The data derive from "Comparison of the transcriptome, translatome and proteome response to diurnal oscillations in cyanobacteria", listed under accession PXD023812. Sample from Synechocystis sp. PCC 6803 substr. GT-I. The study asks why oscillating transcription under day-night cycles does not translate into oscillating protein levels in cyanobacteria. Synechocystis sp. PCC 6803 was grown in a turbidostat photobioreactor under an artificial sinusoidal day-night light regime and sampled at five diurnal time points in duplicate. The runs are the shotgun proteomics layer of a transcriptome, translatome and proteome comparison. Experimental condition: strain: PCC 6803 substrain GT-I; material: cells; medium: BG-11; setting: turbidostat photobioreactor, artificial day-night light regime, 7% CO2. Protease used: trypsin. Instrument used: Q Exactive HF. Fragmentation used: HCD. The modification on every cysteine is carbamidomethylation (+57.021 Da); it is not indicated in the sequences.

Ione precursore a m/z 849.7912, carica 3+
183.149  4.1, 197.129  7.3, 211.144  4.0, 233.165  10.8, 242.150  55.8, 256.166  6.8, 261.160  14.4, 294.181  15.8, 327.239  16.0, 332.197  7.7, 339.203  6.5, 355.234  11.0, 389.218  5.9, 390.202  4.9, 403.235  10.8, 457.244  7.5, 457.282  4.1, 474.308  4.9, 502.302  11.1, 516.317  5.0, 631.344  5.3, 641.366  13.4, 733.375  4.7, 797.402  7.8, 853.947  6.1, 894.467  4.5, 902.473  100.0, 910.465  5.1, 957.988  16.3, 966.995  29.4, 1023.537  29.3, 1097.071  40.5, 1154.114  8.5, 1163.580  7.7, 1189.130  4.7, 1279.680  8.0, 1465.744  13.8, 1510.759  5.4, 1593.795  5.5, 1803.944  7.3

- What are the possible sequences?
  VAAIFLEPLQGEGGVRPGDLAYFK 0.99

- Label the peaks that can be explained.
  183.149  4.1 [PL-28 internal], 197.129  7.3 [unknown], 211.144  4.0 [PL internal], 233.165  10.8 [IF-28 internal], 242.150  55.8 [b3], 256.166  6.8 [AAI internal], 261.160  14.4 [IF internal], 294.181  15.8 [y2], 327.239  16.0 [a4], 332.197  7.7 [AIF internal], 339.203  6.5 [PLQ internal], 355.234  11.0 [b4], 389.218  5.9 [unknown], 390.202  4.9 [FLE internal], 403.235  10.8 [AAIF internal], 457.244  7.5 [y3], 457.282  4.1 [unknown], 474.308  4.9 [a5], 502.302  11.1 [b5], 516.317  5.0 [unknown], 631.344  5.3 [y12-18^2], 641.366  13.4 [y5], 733.375  4.7 [y14^2], 797.402  7.8 [y15^2], 853.947  6.1 [y16^2], 894.467  4.5 [unknown], 902.473  100.0 [y17^2], 910.465  5.1 [y8], 957.988  16.3 [y18-18^2], 966.995  29.4 [y18^2], 1023.537  29.3 [y19^2], 1097.071  40.5 [y20^2], 1154.114  8.5 [unknown], 1163.580  7.7 [unknown], 1189.130  4.7 [y22^2], 1279.680  8.0 [y12], 1465.744  13.8 [y14], 1510.759  5.4 [unknown], 1593.795  5.5 [y15], 1803.944  7.3 [y17]

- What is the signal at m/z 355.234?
  For m/z 355.234, the assignment is b4: the first 4 residues (VAAI), charge 1+.